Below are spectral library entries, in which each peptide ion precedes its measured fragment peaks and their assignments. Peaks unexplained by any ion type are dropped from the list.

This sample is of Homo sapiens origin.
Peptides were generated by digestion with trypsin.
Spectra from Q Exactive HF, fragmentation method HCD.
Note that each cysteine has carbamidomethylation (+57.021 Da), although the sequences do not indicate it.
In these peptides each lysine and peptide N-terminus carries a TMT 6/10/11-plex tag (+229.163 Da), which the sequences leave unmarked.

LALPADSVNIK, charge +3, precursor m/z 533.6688
[
- 141.102;8 <internal PA-CO>
- 159.113;6 <internal SV-CO>
- 169.097;7 <internal PA>
- 187.108;1 <internal SV>
- 203.066;2 <internal DS>
- 214.119;2 <internal VN>
- 230.170;33 <whole tag>
- 284.124;19 <internal PAD>
- 315.259;7 <a(1)>
- 343.254;17 <b(1)>
- 359.249;2 <y(1)-NH3>
- 371.157;2 <internal PADS>
- 376.276;58 <y(1)>
- 386.297;5 <a(2)>
- 414.291;59 <b(2)>
- 471.349;1 <y(2)-H2O>
- 489.360;16 <y(2)>
- 499.381;10 <a(3)>
- 527.376;100 <b(3)>
- 586.376;10 <y(3)-NH3>
- 603.403;29 <y(3)>
- 624.429;2 <b(4)>
- 667.470;2 <a(5)>
- 685.445;1 <y(4)-NH3>
- 695.465;8 <b(5)>
- 702.471;1 <y(4)>
- 772.477;1 <y(5)-NH3>
- 789.503;1 <y(5)>
- 810.492;17 <b(6)>
- 869.531;2 <a(7)>
- 879.514;11 <b(7)-H2O>
- 897.525;8 <b(7)>
]
Match confidence: firm

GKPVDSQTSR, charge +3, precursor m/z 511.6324
[
- 112.087;11 <immonium R-NH3>
- 157.108;3 <y(1)-H2O>
- 158.092;26 <y(1)-NH3>
- 169.134;10 <internal PV-CO>
- 175.119;46 <y(1)>
- 189.087;4 <internal TS>
- 197.128;5 <internal PV>
- 216.098;8 <internal SQ>
- 230.170;81 <whole tag>
- 245.124;11 <y(2)-NH3>
- 259.197;4 <a(1)>
- 262.151;8 <y(2)>
- 287.192;13 <b(1)>
- 312.155;9 <internal PVD>
- 322.728;20 <b(2)^2>
- 346.172;8 <y(3)-NH3>
- 363.199;6 <y(3)>
- 399.187;3 <internal PVDS>
- 420.789;16 <b(4)^2>
- 478.302;87 <b(5)^2>
- 491.257;3 <y(4)>
- 505.628;4 <precursor-H2O^3>
- 521.818;14 <b(6)^2>
- 527.247;3 <internal PVDSQ>
- 560.279;10 <y(5)-H2O>
- 578.289;100 <y(5)>
- 585.848;18 <b(7)^2>
- 616.454;3 <a(2)>
- 627.366;5 <b(8)-H2O^2>
- 644.449;3 <b(2)>
- 676.289;3 <y(6)-NH3>
- 693.316;13 <y(6)>
- 792.384;4 <y(7)>
- 871.427;5 <y(8)-H2O>
- 889.437;39 <y(8)>
- 955.598;3 <b(5)>
]
Match confidence: firm

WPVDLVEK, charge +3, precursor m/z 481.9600
[
- 159.092;2 <immonium W>
- 169.134;3 <internal PV-CO>
- 197.128;2 <internal PV>
- 201.123;8 <internal DL-CO>
- 229.118;2 <internal DL>
- 230.170;63 <whole tag>
- 244.157;2 <y(2)-H2O^2>
- 312.155;6 <internal PVD>
- 359.249;1 <y(1)-NH3>
- 376.276;46 <y(1)>
- 388.254;19 <a(1)>
- 416.249;62 <b(1)>
- 487.308;13 <y(2)-H2O>
- 505.318;75 <y(2)>
- 513.303;3 <b(2)>
- 584.375;4 <a(3)>
- 604.387;17 <y(3)>
- 612.371;9 <b(3)>
- 717.471;2 <y(4)>
- 727.398;100 <b(4)>
- 812.487;2 <a(5)>
- 840.482;9 <b(5)>
]
Match confidence: firm

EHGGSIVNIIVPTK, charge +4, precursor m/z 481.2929
[
- 110.072;92 <immonium H>
- 185.165;11 <internal IV-CO>
- 213.160;5 <internal IV>
- 214.119;9 <internal VN>
- 230.170;52 <whole tag>
- 248.639;6 <b(2)^2>
- 277.150;9 <b(3)^2>
- 287.692;20 <y(3)^2>
- 305.661;29 <b(4)^2>
- 327.202;5 <internal IVN>
- 340.172;71 <b(5)-H2O^2>
- 349.177;92 <b(5)^2>
- 359.212;11 <b(1)>
- 376.276;65 <y(1)>
- 396.714;60 <b(6)-H2O^2>
- 405.719;55 <b(6)^2>
- 455.253;33 <b(7)^2>
- 459.313;6 <y(2)-H2O>
- 477.323;60 <y(2)>
- 496.272;18 <b(2)>
- 512.275;48 <b(8)^2>
- 553.294;6 <b(3)>
- 556.366;5 <y(3)-H2O>
- 568.817;7 <b(9)^2>
- 574.376;100 <y(3)>
- 610.315;12 <b(4)>
- 669.352;10 <a(5)>
- 673.444;15 <y(4)>
- 679.336;28 <b(5)-H2O>
- 697.346;50 <b(5)>
- 782.435;10 <a(6)>
- 792.420;7 <b(6)-H2O>
- 810.430;27 <b(6)>
- 909.499;16 <b(7)>
- 1023.543;19 <b(8)>
]
Match confidence: firm

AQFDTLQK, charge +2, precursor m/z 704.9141
[
- 120.081;2 <immonium F>
- 230.170;100 <whole tag>
- 242.150;1 <internal LQ>
- 273.212;19 <a(1)>
- 301.207;32 <b(1)>
- 346.140;1 <internal FDT-H2O>
- 364.150;2 <internal FDT>
- 376.276;27 <y(1)>
- 391.161;2 <internal QFD>
- 401.271;10 <a(2)>
- 429.266;31 <b(2)>
- 486.324;3 <y(2)-H2O>
- 487.308;5 <y(2)-NH3>
- 504.334;21 <y(2)>
- 548.340;9 <a(3)>
- 576.335;9 <b(3)>
- 617.418;11 <y(3)>
- 674.335;2 <b(4)-NH3>
- 691.361;50 <b(4)>
- 695.907;1 <precursor-H2O^2>
- 700.455;1 <y(4)-H2O>
- 718.466;25 <y(4)>
- 764.415;5 <a(5)>
- 774.399;5 <b(5)-H2O>
- 792.409;23 <b(5)>
- 815.482;1 <y(5)-H2O>
- 833.495;8 <y(5)>
- 877.498;7 <a(6)>
- 887.481;3 <b(6)-H2O>
- 905.493;13 <b(6)>
- 980.562;9 <y(6)>
- 1005.561;2 <a(7)>
- 1033.552;8 <b(7)>
- 1090.609;2 <y(7)-H2O>
- 1091.594;3 <y(7)-NH3>
- 1108.620;5 <y(7)>
]
Match confidence: firm

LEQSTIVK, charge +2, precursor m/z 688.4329
[
- 216.098;2 <internal QS>
- 230.170;100 <whole tag>
- 240.098;3 <internal EQ-H2O>
- 258.108;3 <internal EQ>
- 315.259;19 <a(1)>
- 327.129;1 <internal EQS-H2O>
- 343.254;21 <b(1)>
- 345.140;1 <internal EQS>
- 359.249;2 <y(1)-NH3>
- 376.276;38 <y(1)>
- 444.302;9 <a(2)>
- 472.297;32 <b(2)>
- 475.344;24 <y(2)>
- 572.361;7 <a(3)>
- 588.428;11 <y(3)>
- 600.356;18 <b(3)>
- 669.377;3 <b(4)-H2O>
- 679.425;2 <precursor-H2O^2>
- 679.920;2 <precursor-NH3^2>
- 758.497;1 <y(5)-H2O>
- 760.440;9 <a(5)>
- 770.424;12 <b(5)-H2O>
- 776.507;12 <y(5)>
- 788.435;30 <b(5)>
- 873.524;7 <a(6)>
- 883.508;8 <b(6)-H2O>
- 887.539;3 <y(6)-NH3>
- 901.519;16 <b(6)>
- 904.567;6 <y(6)>
- 972.592;2 <a(7)>
- 1000.589;14 <b(7)>
- 1015.598;3 <y(7)-H2O>
- 1033.610;9 <y(7)>
]
Match confidence: firm